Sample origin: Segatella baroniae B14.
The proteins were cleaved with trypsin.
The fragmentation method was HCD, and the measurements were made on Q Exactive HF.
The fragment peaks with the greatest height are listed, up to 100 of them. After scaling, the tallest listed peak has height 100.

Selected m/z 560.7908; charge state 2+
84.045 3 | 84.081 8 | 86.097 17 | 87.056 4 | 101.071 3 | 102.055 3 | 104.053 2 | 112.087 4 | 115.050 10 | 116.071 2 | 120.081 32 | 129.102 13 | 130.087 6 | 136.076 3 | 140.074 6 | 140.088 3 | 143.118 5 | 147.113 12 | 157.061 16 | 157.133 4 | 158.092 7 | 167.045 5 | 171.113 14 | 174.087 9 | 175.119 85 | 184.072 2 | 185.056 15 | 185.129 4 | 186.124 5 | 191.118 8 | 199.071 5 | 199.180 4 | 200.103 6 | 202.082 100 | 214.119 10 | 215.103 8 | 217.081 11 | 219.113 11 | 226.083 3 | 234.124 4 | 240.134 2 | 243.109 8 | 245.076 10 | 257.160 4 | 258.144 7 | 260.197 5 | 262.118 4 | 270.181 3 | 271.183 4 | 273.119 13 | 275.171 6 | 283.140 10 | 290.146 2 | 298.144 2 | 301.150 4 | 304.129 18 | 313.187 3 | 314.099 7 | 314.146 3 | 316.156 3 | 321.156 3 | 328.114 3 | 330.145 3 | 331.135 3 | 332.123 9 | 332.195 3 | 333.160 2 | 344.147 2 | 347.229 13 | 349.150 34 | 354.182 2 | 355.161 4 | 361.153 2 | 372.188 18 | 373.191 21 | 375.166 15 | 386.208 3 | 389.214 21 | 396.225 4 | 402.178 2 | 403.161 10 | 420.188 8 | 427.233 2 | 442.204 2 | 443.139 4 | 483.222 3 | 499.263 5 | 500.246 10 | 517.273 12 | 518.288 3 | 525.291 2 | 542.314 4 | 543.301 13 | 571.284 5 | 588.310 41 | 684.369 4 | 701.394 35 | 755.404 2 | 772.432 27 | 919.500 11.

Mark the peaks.
- y1 +K, 147.113
- y2 +Q, 275.171
- y3 +N, 389.214
- y4 +Q, 517.273
- y5 +A, 588.310
- y6 +L, 701.394
- y7 +A, 772.432
- y8 +F, 919.500
- b2 +SN, 202.082
- b3 +F, 349.150
- b4 +A, 420.188
- y1-H2O, 129.102
- y1-NH3, 130.087
- y2-H2O, 257.160
- y2-NH3, 258.144
- y3-NH3, 372.188
- y4-H2O, 499.263
- y4-NH3, 500.246
- y5-NH3, 571.284
- y6-NH3, 684.369
- y7-NH3, 755.404
- b2-H2O, 184.072
- b2-NH3, 185.056
- b3-NH3, 332.123
- b4-H2O, 402.178
- b4-NH3, 403.161
- a2, 174.087
- a3, 321.156
- internal-AL-CO, 157.133
- internal-AL, 185.129
- internal-FA-CO, 191.118
- internal-AQ, 200.103
- internal-FA, 219.113
- internal-NF-CO, 234.124
- internal-QN, 243.109
- internal-NF, 262.118
- internal-LAQ, 313.187
- internal-AQN, 314.146
- internal-FAL, 332.195
- internal-LAQN, 427.233
- internal-AQNQ, 442.204
- imm. Q-NH3, 84.045
- imm. K-NH3, 84.081
- imm. L/I, 86.097
- imm. N, 87.056
- imm. Q, 101.071
- imm. F, 120.081

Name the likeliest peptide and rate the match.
{"SNFALAQNQK": "99%"}

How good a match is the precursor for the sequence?
From the calculated m/z, 560.7909, an error of -0.2 ppm follows.